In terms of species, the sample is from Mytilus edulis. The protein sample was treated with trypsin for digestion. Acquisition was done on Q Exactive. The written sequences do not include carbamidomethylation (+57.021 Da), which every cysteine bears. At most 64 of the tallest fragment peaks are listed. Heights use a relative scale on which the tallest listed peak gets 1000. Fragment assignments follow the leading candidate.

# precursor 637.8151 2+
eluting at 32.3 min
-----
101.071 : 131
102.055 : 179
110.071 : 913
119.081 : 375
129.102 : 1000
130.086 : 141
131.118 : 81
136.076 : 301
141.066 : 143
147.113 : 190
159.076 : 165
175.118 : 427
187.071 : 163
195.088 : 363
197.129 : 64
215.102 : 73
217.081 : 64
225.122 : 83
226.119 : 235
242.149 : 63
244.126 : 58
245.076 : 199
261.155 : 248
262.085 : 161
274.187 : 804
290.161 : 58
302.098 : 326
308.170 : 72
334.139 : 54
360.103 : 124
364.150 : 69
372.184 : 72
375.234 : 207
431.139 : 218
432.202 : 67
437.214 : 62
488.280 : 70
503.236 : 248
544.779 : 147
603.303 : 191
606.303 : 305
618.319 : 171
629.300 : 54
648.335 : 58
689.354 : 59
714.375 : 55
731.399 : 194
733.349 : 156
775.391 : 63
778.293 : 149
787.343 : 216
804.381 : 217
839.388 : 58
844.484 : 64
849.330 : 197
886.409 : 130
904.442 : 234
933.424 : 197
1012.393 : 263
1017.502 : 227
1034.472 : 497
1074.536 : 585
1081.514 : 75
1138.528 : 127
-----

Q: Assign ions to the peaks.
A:
147.11 → y1 +K
261.16 → y2 +N
488.28 → y4 +VQ
603.30 → y5 +D
731.40 → y6 +K
844.48 → y7 +L
544.78 → y9++ +DE
187.07 → b2 +AD
302.10 → b3 +D
431.14 → b4 +E
787.34 → b7 +LKD
886.41 → b8 +V
129.10 → y1-H2O
130.09 → y1-NH3
244.13 → y2-NH3
372.18 → y3-NH3
714.38 → y6-NH3
159.08 → a2
629.30 → precursor-NH3++
360.10 → internal DDE
101.07 → Q immonium
102.06 → E immonium

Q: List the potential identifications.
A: ADDELKDVQNK
P(correct): 0.99